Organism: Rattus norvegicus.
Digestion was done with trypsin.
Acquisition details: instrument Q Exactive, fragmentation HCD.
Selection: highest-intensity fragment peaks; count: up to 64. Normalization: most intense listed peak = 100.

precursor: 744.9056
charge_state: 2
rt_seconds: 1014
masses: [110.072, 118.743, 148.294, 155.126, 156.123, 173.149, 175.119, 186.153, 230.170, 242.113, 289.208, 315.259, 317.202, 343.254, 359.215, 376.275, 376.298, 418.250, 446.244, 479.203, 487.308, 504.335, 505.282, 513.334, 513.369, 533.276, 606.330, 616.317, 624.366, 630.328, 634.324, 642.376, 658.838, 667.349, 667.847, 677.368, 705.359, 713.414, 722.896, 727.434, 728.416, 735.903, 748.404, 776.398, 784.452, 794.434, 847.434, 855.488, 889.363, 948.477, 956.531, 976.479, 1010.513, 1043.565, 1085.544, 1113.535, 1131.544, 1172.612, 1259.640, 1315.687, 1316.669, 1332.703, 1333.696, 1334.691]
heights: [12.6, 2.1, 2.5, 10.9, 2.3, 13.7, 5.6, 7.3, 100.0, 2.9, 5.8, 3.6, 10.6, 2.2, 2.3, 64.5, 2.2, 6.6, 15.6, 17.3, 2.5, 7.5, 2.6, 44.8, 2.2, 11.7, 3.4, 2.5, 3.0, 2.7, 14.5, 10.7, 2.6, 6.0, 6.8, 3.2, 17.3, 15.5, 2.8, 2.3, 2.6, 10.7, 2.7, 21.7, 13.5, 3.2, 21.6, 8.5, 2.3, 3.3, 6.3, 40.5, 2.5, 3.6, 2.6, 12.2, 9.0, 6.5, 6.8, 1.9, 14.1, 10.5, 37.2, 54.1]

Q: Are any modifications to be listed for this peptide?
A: Yes, this peptide carries a TMT 6/10/11-plex tag on the N-terminus and a TMT 6/10/11-plex tag on K10.

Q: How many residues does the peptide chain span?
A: 10 amino acid residues.

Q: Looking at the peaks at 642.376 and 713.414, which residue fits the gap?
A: The distance between the peaks is 71.038, which fits the residue mass of alanine (A), 71.037.

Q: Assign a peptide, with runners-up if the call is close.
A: {"(+229.16)-SESTAAAEHK(+229.16)": "confident"}

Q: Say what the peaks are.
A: 110.072 Imm-H, 230.170 cleaved tag, 289.208 a1, 317.202 b1, 376.275 y1, 418.250 a2, 446.244 b2, 505.282 a3, 513.334 y2, 533.276 b3, 606.330 a4, 616.317 b4-18, 624.366 y3-18, 634.324 b4, 642.376 y3, 677.368 a5, 705.359 b5, 713.414 y4, 735.903 prec-18(2+), 748.404 a6, 776.398 b6, 784.452 y5, 847.434 b7, 855.488 y6, 948.477 a8, 956.531 y7, 976.479 b8, 1043.565 y8, 1085.544 a9, 1113.535 b9, 1172.612 y9

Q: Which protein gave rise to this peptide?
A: Phosphoenolpyruvate carboxykinase [GTP], mitochondrial (Pck2, F1LQJ7), residues 507 to 516 (not unique: other genes encoding it, 1).

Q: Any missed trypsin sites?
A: None present.

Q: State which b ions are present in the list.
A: b1, b2, b3, b4, b5, b6, b7, b8 and b9.

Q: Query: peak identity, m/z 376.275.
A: m/z 376.275 is identified as y1, representing the last residue (K), charge 1+.